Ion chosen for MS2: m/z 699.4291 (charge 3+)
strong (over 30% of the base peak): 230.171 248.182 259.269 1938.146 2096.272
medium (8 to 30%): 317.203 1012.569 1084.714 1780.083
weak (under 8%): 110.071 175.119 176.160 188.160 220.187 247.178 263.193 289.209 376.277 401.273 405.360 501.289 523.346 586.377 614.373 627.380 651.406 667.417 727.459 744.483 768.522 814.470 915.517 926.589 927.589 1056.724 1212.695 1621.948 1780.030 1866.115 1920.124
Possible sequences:
#1 (tmt)-SPSLLK(tmt)PTYQFK(tmt): 0.99
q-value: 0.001 | Protein match: Methylenetetrahydrofolate--tRNA-(uracil-5-)-methyltransferase TrmFO (trmFO, P39815) | Residues: 318-329 | Species: Bacillus subtilis | Observed mass: 2095.265 Da | Specificity: one end was not made by the enzyme
Marked peaks: 230.171 is whole tag, 289.209 is a1, 317.203 is b1, 376.277 is y1, 501.289 is b3, 523.346 is y2, 586.377 is a4, 614.373 is b4, 651.406 is y3, 727.459 is b5, 768.522 is int PSLLK(tmt), 814.470 is y4, 915.517 is y5, 1012.569 is y6, 1056.724 is a6, 1084.714 is b6, 1780.083 is y11, 2096.272 is prec

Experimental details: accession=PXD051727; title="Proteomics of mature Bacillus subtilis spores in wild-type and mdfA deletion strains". The analysed material came from Bacillus subtilis PY79. The sample: strain: PY79; material: mature spores; extract: high pH reversed-phase peptide fraction; fraction: 8. Protease: trypsin. Acquired on Orbitrap Fusion.